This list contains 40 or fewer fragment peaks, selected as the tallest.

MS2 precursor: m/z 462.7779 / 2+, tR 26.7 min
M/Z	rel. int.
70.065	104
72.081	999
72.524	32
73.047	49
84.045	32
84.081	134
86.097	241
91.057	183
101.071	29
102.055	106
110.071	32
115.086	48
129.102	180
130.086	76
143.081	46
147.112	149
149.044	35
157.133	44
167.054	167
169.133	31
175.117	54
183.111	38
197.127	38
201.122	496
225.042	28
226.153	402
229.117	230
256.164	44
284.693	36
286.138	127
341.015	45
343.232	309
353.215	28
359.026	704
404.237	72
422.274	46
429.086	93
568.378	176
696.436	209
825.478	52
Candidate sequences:
1. VEGAPKPVK, probability 0.99
Mods: none; Calculated monoisotopic mass: 923.5440 Da; Precursor mass error: -3.0 ppm; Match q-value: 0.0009; From protein: Multifunctional fusion protein (rplJL, A0A0K2G9H7); Residues: 279-287; Species: Nitrospira moscoviensis; Measured neutral mass: 923.541 Da; Residues whose order the peaks leave open: P5-K6, P7-V8
Peak labels: 70.065: immonium P; 72.081: immonium V; 84.045: immonium E-H2O; 84.081: immonium K-NH3; 102.055: immonium E; 129.102: y1-H2O+; 130.086: y1-NH3+; 147.112: y1+; 169.133: PV-CO internal; 197.127: PV internal; 201.122: a2+; 226.153: PK internal; 229.117: b2+; 284.693: y5++; 286.138: b3+; 343.232: y3+; 404.237: y8-H2O++; 422.274: PKPV internal; 568.378: y5+; 696.436: y7+; 825.478: y8+

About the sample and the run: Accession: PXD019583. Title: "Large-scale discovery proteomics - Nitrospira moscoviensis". Sample from Nitrospira moscoviensis. Conditions of this sample: run type: fraction series; strain: M-1; genome: NZ_CP011801.1; material: cells; medium: NOB mineral salts medium with nitrite; setting: membrane bioreactor, steady state; extract: soluble protein fraction, high pH reversed-phase fractionated; fraction: high pH fraction 2. The protein sample was treated with trypsin for digestion. The data come from Q Exactive.